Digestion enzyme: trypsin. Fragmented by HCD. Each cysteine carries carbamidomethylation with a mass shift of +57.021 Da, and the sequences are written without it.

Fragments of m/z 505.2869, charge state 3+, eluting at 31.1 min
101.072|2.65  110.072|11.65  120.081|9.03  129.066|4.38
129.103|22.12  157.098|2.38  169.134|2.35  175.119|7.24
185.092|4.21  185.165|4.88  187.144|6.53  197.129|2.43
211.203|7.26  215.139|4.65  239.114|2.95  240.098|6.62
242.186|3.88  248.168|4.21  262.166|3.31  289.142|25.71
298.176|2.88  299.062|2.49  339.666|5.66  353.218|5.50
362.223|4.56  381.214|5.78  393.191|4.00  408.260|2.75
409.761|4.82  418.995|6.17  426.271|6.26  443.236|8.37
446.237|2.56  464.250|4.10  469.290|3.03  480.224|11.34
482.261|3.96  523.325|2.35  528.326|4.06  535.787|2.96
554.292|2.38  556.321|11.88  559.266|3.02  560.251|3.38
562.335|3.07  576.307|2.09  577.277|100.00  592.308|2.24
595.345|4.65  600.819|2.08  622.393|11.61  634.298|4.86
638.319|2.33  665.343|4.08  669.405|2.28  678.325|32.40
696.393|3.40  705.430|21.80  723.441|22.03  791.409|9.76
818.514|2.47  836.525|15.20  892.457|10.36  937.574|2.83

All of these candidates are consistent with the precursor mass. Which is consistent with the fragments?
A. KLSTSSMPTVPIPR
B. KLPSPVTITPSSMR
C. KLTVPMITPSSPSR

B, namely KLPSPVTITPSSMR. The b and y ion matches total 2 for A, 19 for B and 3 for C.

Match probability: 0.99
Explained peaks:
175.119 → y1
393.191 → y3
480.224 → y4
577.277 → y5
289.142 → y5 2+
678.325 → y6
339.666 → y6 2+
791.409 → y7
892.457 → y8
242.186 → b2
426.271 → b4
523.325 → b5
262.166 → b5 2+
622.393 → b6
723.441 → b7
362.223 → b7 2+
836.525 → b8
937.574 → b9
469.290 → b9 2+
559.266 → y5-H2O
560.251 → y5-NH3
535.787 → y10-H2O 2+
408.260 → b4-H2O
705.430 → b7-H2O
353.218 → b7-H2O 2+
818.514 → b8-H2O
409.761 → b8-H2O 2+
157.098 → internal PS-CO
169.134 → internal PV-CO
185.092 → internal PS
187.144 → internal TI-CO
197.129 → internal PV
215.139 → internal TI
298.176 → internal LPS
381.214 → internal PSPV
482.261 → internal PSPVT
595.345 → internal PSPVTI